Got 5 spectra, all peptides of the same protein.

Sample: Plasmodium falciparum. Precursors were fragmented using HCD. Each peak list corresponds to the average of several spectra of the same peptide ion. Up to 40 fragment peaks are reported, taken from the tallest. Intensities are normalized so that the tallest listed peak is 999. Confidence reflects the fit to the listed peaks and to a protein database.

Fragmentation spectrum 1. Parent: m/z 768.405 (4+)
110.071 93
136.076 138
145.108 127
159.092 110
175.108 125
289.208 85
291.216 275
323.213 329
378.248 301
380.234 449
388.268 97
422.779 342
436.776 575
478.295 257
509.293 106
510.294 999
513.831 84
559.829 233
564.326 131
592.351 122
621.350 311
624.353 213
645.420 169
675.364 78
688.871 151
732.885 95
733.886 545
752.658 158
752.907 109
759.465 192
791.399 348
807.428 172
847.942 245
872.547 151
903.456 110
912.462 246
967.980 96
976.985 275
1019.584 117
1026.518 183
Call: (+144.10)-K(+144.10)IDNLM(+15.99)VEELDGSK(+144.10)NEWGWSK(+144.10)
Confidence: very strong
Peaks accounted for: 510.294 is b6++; 436.776 is b5++; 733.886 is y10++; 380.234 is b4++; 791.399 is y11++; 323.213 is b3++; 621.350 is y4+; 378.248 is y2+; 291.216 is y1+; 976.985 is y14++; 912.462 is y13++; 847.942 is y12++; 559.829 is b7++; 624.353 is b8++; 759.465 is b4+; 1026.518 is y15++; 807.428 is y5+; 645.420 is b3+; 688.871 is b9++; 872.547 is b5+; 564.326 is y3+; 145.108 is whole tag; 1019.584 is b6+; 159.092 is Imm-W; 903.456 is y13-H2O++; 967.980 is y14-H2O++

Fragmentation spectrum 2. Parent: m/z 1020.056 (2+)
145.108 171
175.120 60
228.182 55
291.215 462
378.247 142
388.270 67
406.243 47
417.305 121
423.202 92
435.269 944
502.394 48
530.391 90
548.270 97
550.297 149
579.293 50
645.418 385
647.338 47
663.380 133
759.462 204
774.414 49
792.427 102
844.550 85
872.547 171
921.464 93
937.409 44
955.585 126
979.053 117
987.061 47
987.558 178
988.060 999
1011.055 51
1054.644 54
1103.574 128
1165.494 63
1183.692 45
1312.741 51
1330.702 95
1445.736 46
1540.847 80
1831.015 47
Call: (+144.10)-K(+144.10)IDNLM(+15.99)VEELDGSK(+144.10)
Confidence: very strong
Peaks accounted for: 988.060 is p-CH4SO++; 435.269 is y3+; 291.215 is y1+; 645.418 is b3+; 759.462 is b4+; 145.108 is whole tag; 872.547 is b5+; 550.297 is y4+; 378.247 is y2+; 663.380 is y5+; 1103.574 is y9-CH4SO+; 955.585 is b6-CH4SO+; 417.305 is b1+; 792.427 is y6+; 1330.702 is y11-CH4SO+; 921.464 is y7+; 530.391 is b2+; 844.550 is a5+; 1540.847 is b11-CH4SO+; 1054.644 is b7-CH4SO+; 1011.055 is p-H2O++; 1312.741 is b9-CH4SO+; 774.414 is y6-H2O+; 502.394 is a2+; 1445.736 is y12-CH4SO+; 1183.692 is b8-CH4SO+

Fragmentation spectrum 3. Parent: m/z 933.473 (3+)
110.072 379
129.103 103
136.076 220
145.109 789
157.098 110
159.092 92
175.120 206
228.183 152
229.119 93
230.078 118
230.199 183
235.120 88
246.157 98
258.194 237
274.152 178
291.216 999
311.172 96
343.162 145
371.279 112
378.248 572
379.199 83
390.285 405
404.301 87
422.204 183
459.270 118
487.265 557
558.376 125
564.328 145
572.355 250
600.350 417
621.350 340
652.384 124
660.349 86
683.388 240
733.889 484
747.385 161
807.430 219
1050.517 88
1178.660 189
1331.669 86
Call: (+144.10)-IDNLM(+15.99)VEELDGSK(+144.10)NEWGWSK(+144.10)
Confidence: very strong
Peaks accounted for: 291.216 is y1+; 145.109 is whole tag; 378.248 is y2+; 487.265 is b3+; 733.889 is y10++; 600.350 is b4+; 621.350 is y4+; 572.355 is a4+; 683.388 is b5-CH4SO+; 258.194 is b1+; 807.430 is y5+; 230.199 is a1+; 274.152 is y3-NH3++; 747.385 is b5+; 343.162 is int DNL; 564.328 is y3+; 459.270 is a3+; 230.078 is int DN; 229.119 is int VE; 159.092 is Imm-W; 1050.517 is y7+

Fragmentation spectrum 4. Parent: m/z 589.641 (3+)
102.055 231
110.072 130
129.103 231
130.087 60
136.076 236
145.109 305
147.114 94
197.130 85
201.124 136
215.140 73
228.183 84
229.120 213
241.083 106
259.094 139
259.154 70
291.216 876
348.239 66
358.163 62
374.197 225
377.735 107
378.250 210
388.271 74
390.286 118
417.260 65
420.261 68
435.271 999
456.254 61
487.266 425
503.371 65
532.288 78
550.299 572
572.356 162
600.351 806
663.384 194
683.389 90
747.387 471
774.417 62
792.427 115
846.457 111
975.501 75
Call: (+144.10)-IDNLM(+15.99)VEELDGSK(+144.10)
Confidence: very strong
Peaks accounted for: 435.271 is y3+; 291.216 is y1+; 600.351 is b4+; 550.299 is y4+; 747.387 is b5+; 487.266 is b3+; 145.109 is whole tag; 102.055 is Imm-E; 229.120 is int VE; 378.250 is y2+; 663.384 is y5+; 572.356 is a4+; 259.094 is int EE; 201.124 is int VE-CO; 792.427 is y6+; 846.457 is b6+; 241.083 is int EE-H2O; 683.389 is b5-CH4SO+; 532.288 is y4-H2O+; 975.501 is b7+; 417.260 is y3-H2O+; 774.417 is y6-H2O+; 358.163 is int VEE

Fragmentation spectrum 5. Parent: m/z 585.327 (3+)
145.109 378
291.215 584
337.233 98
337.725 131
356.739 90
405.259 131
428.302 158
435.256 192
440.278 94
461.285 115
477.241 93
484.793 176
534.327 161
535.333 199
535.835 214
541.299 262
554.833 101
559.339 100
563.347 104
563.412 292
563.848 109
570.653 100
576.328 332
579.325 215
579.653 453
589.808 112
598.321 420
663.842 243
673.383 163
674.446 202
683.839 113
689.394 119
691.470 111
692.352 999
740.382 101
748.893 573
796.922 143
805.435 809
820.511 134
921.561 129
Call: (+144.10)-LIGMNC(+57.02)TEQK(+144.10)K(+144.10)
Confidence: very strong
Peaks accounted for: 692.352 is y9++; 291.215 is y1+; 748.893 is y10++; 579.653 is p-NH3+++; 598.321 is y7++; 145.109 is whole tag; 563.412 is y2+; 541.299 is y6++; 663.842 is y8++; 579.325 is p-H2O+++; 674.446 is y3-NH3+; 673.383 is b5+; 428.302 is b3+; 820.511 is y4+; 337.725 is y3-NH3++; 921.561 is y5+; 461.285 is y5++; 683.839 is y9-NH3++; 589.808 is y7-NH3++; 691.470 is y3+; 740.382 is y10-NH3++; 559.339 is b4+

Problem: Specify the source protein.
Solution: Enolase (ENO, Q8IJN7).

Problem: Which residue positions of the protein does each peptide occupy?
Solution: LIGMNCTEQKK (79-89), KIDNLMVEELDGSK (89-102), KIDNLMVEELDGSKNEWGWSK (89-109), IDNLMVEELDGSK (90-102), IDNLMVEELDGSKNEWGWSK (90-109).

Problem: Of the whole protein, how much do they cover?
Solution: Of 446 residues, they cover 31 (7%).